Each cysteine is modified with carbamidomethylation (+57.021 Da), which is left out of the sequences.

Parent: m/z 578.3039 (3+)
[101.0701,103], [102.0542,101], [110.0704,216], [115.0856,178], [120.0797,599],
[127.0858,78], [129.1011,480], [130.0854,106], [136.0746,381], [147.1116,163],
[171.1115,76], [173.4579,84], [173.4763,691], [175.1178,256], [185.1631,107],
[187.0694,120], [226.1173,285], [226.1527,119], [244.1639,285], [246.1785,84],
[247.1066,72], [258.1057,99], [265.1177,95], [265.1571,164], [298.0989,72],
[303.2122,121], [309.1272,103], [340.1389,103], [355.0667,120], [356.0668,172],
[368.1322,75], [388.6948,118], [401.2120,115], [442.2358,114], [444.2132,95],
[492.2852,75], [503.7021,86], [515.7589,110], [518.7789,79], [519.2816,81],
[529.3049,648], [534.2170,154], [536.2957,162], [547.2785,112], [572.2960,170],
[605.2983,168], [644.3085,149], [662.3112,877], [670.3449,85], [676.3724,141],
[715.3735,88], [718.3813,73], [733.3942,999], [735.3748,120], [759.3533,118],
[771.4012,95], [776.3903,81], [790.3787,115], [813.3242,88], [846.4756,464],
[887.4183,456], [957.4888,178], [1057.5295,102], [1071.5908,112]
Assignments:
ion	m/z
y1	147.11
y2	303.21
y4	529.30
y4 2+	265.16
y5	676.37
y6	733.39
y7	846.48
y9	1071.59
y9 2+	536.30
b2	226.15
b5	547.28
b6	662.31
b7	759.35
b8	887.42
b8 2+	444.21
b10	1057.53
y1-H2O	129.10
y1-NH3	130.09
y6-H2O	715.37
prec-H2O 3+	572.30
int LG	171.11
int PQ	226.12
int PSAYD	534.22
immonium Q	101.07
immonium E	102.05
immonium F	120.08
immonium Y	136.07
ID: KPSAYDPQLGFPERK [confident]
Elemental formula: C79H121N21O23
Monoisotopic mass: 1731.8944 Da
Precursor mass error: -2.6 ppm
Matched intensity: 60%
Cleavages seen: 10 of 14
Protein match: NADH dehydrogenase [ubiquinone] 1 beta subcomplex subunit 7 (ROHU_026173, A0A498MI42)
Position in protein: 21-35
Taxon: Labeo rohita
Observed mass: 1731.890 Da
Stretches of unproven order: K1-P2, S3-Y5, P12-E13

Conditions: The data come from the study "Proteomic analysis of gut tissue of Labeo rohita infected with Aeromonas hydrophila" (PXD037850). The analysed material came from Labeo rohita. The sample: material: intestine tissue; treatment: vehicle (PBS injection); time: 48 hours post infection. Digestion protease: trypsin. Spectra were acquired by HCD fragmentation; the instrument was Orbitrap Fusion.